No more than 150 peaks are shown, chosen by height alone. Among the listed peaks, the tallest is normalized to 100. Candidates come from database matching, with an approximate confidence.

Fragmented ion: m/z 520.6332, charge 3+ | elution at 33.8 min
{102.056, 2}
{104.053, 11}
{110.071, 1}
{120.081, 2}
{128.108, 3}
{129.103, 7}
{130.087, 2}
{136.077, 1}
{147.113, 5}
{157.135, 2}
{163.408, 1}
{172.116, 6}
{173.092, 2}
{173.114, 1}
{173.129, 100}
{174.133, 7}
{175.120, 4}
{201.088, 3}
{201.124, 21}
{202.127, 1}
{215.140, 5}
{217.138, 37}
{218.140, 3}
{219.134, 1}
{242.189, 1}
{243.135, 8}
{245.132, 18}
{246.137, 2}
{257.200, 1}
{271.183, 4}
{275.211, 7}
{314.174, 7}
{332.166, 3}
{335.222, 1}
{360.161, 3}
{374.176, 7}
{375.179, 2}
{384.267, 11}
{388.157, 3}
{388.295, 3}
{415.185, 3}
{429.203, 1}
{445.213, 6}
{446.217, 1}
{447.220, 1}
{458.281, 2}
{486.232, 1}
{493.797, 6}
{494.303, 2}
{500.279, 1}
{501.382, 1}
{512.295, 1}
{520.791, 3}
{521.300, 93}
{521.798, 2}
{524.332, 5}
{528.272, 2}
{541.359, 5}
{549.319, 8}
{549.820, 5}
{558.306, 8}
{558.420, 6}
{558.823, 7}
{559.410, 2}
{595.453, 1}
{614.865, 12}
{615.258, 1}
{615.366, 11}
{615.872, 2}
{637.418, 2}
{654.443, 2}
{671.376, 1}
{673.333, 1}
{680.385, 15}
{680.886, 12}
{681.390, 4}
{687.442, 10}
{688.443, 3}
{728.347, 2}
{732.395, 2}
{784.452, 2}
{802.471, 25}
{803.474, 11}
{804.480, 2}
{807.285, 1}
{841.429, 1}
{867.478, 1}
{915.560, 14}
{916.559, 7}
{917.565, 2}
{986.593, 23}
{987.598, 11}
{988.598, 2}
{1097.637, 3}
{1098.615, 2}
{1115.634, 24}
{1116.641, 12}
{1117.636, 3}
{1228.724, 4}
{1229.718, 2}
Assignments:
mz,ion
173.13,a(2)
217.14,int. IM-CO
802.47,y(7)
1115.63,y(10)
986.59,y(9)
201.12,b(2)
245.13,int. IM
680.39,y(12)++
915.56,y(8)
1116.64,y(10) 13C
614.87,y(11)++
680.89,y(12)++ 13C
104.05,imm M
803.47,y(7) 13C
615.37,y(11)++ 13C
987.60,y(9) 13C
687.44,y(6)
549.32,y(10)-H2O++
243.14,int. LE
174.13,a(2) 13C
374.18,int. MLE
314.17,int. LEA
275.21,y(2)
916.56,y(8) 13C
129.10,y(1)-H2O
445.21,int. MLEA
493.80,y(9)++
549.82,y(10)-H2O++ 13C
215.14,int. LE-CO
147.11,y(1)
681.39,y(12)++ 13C2
1228.72,y(11)
1097.64,y(10)-H2O
388.30,y(3)
415.19,int. IDEG
332.17,b(3)
1117.64,y(10) 13C2
688.44,y(6) 13C
218.14,int. IM-CO 13C
201.09,int. EA
615.87,y(11)++ 13C2
458.28,y(8)++
173.09,int. EA-CO
804.48,y(7) 13C2
494.30,y(9)++ 13C
102.06,imm E
130.09,y(1)-NH3
1098.62,y(10)-NH3
917.57,y(8) 13C2
1229.72,y(11) 13C
375.18,int. MLE 13C
246.14,int. IM 13C
784.45,y(7)-H2O
988.60,y(9) 13C2
335.22,y(6)-H2O++
501.38,y(4)
242.19,int. IK
671.38,y(12)-H2O++
429.20,int. EAID
257.20,y(2)-H2O
202.13,b(2) 13C
446.22,int. MLEA 13C
Rank 1: SIMLEAIDEGLIKK
P(correct): 99%
Next best: none in contention
Mods: none
Chemical formula: C69H122N16O22S
Calculated monoisotopic mass: 1558.8640 Da
Precursor error: +8.8 ppm
Backbone bonds with an ion: 11 of 13
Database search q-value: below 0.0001
Protein's organism: Methanococcus maripaludis
Residues the ladder does not order: S1-I2, E9-G10

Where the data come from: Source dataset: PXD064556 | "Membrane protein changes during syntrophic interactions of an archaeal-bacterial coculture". Species listed for the study: Nitratidesulfovibrio vulgaris str. Hildenborough and Methanococcus maripaludis S2. Enzymatic digestion was performed using trypsin. Instrument used: Orbitrap Exploris 480. Fragmentation used: HCD.